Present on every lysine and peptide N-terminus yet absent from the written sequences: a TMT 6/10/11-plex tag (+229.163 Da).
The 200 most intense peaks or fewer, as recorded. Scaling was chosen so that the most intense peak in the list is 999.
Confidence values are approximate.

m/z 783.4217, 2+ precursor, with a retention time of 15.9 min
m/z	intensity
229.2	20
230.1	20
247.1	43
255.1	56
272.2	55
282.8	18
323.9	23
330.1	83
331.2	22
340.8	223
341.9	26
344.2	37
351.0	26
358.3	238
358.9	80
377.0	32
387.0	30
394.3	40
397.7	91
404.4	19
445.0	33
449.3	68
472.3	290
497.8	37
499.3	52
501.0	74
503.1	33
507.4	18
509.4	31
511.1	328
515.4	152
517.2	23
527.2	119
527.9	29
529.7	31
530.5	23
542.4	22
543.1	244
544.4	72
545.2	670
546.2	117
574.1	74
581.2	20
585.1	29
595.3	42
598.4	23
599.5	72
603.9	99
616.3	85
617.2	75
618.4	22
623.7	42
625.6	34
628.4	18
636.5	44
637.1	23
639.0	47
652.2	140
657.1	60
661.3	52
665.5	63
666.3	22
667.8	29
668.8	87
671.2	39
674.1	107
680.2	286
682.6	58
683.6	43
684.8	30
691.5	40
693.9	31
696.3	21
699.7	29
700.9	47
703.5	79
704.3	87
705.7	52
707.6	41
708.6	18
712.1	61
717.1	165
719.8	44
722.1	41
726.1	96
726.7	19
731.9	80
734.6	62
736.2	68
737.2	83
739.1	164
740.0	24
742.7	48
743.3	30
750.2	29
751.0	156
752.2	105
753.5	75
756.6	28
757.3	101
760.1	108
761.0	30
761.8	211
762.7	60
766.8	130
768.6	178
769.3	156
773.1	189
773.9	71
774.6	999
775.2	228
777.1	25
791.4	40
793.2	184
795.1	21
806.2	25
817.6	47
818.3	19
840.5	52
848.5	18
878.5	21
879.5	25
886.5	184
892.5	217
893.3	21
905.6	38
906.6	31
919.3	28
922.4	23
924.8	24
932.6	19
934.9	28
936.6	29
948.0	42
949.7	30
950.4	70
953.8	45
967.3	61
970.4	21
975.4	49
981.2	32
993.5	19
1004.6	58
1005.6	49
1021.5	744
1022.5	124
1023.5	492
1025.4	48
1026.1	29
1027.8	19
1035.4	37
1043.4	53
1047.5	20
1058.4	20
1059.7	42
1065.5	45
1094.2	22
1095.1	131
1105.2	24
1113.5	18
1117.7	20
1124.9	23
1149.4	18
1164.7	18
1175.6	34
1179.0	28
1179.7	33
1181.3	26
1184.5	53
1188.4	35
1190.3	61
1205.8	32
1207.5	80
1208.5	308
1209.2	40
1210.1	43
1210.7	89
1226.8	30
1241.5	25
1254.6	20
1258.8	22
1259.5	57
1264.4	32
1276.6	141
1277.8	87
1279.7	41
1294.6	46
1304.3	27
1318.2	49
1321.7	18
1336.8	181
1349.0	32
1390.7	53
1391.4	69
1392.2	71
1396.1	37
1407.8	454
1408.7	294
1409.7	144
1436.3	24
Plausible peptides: {"QNAHIVEWSPR": "99%"}
Elemental formula: C67[13C]4H109N20[15N]O19
Explained intensity: 40%
Backbone bonds with an ion: 9 of 10
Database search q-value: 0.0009
From protein: p21-activated protein kinase-interacting protein 1 (PAK1IP1, Q9NWT1)
Taxon: Homo sapiens
Observed mass: 1564.829 Da
Order not shown by the fragments: P10-R11
Fragment matches:
| m/z | ion |
|---|---|
| 272.2 | y2 |
| 330.1 | a1 |
| 358.3 | b1 |
| 358.9 | y3 |
| 472.3 | b2 |
| 511.1 | b7²⁺ |
| 515.4 | a3 |
| 527.2 | y4-H2O |
| 543.1 | b3 |
| 545.2 | y4 |
| 546.2 | y4+i |
| 652.2 | a4 |
| 674.1 | y5 |
| 680.2 | b4 |
| 773.1 | y6 |
| 774.6 | precursor-H2O²⁺ |
| 886.5 | y7 |
| 892.5 | b6 |
| 1021.5 | b7 |
| 1022.5 | b7+i |
| 1023.5 | y8 |
| 1208.5 | y10 |
| 1276.6 | b9-H2O |
| 1294.6 | b9 |

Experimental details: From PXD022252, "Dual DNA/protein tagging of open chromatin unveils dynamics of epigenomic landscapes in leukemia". The sample comes from Homo sapiens. Sample details: material: nuclear lysate; extract: streptavidin enrichment of biotin-tagged chromatin proteins. The protease here was trypsin. The fragmentation method was CID, and the measurements were made on LTQ Orbitrap. Low-resolution MS/MS; allow 0.5 m/z on fragment masses.